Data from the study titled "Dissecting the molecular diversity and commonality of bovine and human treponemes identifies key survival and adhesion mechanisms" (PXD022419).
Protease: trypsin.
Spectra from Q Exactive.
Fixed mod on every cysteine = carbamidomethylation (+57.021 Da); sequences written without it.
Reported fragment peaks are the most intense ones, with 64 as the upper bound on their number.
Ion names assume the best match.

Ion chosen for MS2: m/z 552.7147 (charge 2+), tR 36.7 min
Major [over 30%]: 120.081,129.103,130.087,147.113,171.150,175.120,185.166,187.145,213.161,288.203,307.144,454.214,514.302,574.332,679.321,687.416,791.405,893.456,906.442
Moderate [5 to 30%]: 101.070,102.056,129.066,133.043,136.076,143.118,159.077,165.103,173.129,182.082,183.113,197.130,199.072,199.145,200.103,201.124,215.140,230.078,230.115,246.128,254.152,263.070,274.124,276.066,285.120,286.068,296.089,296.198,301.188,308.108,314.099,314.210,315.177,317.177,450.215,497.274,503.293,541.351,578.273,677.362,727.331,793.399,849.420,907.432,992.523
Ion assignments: 120.081 -> imm(F) | 129.103 -> y1-H2O | 130.087 -> y1-NH3 | 133.043 -> imm(C(cam)) | 147.113 -> y1 | 199.072 -> b2-CH4SO | 263.070 -> b2 | 307.144 -> y2 | 314.099 -> b3-CH4SO | 454.214 -> y3 | 727.331 -> y5
First choice: M(+15.99)DDCIFCK - almost certain, 99%
PTMs: oxidation on M1
Monoisotopic mass: 1103.4086 Da
Error: +5.7 ppm
Share of listed intensity explained: 25%
Backbone bonds with an ion: 5 of 7
Precursor neutral mass: 1103.415 Da